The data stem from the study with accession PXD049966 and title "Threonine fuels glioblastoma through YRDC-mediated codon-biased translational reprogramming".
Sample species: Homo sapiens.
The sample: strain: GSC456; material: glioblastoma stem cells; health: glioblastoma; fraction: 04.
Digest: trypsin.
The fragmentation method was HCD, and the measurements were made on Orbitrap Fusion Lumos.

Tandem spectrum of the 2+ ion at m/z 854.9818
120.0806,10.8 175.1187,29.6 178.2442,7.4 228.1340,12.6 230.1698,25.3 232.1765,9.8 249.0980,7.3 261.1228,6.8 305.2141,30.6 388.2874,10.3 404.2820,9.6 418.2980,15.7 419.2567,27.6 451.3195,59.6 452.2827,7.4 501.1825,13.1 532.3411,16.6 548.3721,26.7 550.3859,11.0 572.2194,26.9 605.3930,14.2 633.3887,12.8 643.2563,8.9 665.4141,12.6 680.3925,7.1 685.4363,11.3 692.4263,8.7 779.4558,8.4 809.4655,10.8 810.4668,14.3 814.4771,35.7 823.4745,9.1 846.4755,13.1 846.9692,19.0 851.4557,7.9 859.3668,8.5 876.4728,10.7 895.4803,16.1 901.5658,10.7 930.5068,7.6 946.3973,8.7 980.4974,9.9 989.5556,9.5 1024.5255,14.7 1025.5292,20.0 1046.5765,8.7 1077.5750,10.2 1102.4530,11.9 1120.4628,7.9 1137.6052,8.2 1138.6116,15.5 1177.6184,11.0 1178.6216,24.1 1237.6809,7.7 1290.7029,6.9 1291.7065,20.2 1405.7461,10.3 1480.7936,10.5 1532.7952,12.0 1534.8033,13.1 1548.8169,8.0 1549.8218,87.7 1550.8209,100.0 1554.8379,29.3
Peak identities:
y1: 175.1187
y6: 685.4363
y7: 814.4771
y10: 1177.6184
y11: 1290.7029
b1: 419.2567
b2: 532.3411
b3: 633.3887
b5: 895.4803
b6: 1024.5255
b7: 1137.6052
a3: 605.3930
immonium F: 120.0806
cleaved tag: 305.2141
Top candidate: [TMTpro]-NITFDEIVNIAR 99%
Modified residues: a TMTpro tag on the N-terminus; Error: +0.6 ppm; Matched intensity: 23%; Bonds covered: 7 of 11; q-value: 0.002; Source protein: Large ribosomal subunit protein uL11 (RPL12, P30050); Protein positions: 103-114; Protein's organism: Homo sapiens; Specificity: one end was not made by the enzyme